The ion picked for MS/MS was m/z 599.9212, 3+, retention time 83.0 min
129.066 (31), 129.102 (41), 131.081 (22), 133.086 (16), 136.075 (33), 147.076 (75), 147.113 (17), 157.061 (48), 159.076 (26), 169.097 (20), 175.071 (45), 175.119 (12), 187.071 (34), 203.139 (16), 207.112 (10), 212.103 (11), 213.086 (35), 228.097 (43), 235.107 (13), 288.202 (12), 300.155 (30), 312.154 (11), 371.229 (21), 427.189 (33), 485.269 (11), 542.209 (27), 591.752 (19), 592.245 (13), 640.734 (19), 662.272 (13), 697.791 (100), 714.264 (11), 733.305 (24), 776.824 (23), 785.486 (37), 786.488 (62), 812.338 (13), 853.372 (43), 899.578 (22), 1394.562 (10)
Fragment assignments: 203.139: y2; 371.229: y4; 853.372: y8; 1394.562: y13; 175.071: b2; 157.061: b2-H2O; 228.097: b3-H2O; 812.338: b9-H2O; 147.076: a2; 312.154: int(PDV); 542.209: int(PDVDD)
Peptide call: SSASAPDVDDPEAFPALA with a calcium ion in place of two protons (+37.947 Da); the site is not settled
Posterior probability: 0.40

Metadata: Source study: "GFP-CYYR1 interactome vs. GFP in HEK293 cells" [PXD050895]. The specimen is from Homo sapiens. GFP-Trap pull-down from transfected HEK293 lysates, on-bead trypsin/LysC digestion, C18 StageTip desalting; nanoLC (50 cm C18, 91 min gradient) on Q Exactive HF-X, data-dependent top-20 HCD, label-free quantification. The enzyme used for digestion was trypsin. Instrument = Q Exactive HF-X; fragmentation = HCD.